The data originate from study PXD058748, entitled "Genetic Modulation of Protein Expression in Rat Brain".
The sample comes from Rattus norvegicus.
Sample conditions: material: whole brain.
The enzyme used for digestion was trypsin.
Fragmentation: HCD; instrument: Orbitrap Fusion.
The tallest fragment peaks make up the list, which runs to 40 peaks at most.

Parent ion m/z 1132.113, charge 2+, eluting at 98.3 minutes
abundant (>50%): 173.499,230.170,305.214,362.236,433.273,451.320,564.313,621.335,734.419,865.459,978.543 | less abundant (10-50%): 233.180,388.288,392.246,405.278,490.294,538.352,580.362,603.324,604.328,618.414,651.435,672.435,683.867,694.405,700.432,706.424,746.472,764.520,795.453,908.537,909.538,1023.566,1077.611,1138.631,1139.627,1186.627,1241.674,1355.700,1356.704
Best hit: [TMTpro]-GAMGIMLVYDITNEK[TMTpro], probability 99%
Formula: C88[13C]14H169N19[15N]4O29S2 | Backbone bonds with an ion: 14 of 14 | Neutral mass: 2262.211 Da | Residues whose order the peaks leave open: none
Ions assigned: whole tag (305.214); b1 (362.236); a2 (405.278); b2 (433.273); y1 (451.320); b3 (564.313); y2 (580.362); b4-H2O (603.324); b4 (621.335); y3 (694.405); a5 (706.424); b5 (734.419); y4 (795.453); b6 (865.459); y5 (908.537); b7 (978.543); y6 (1023.566); b8 (1077.611); y7 (1186.627); b10 (1355.700)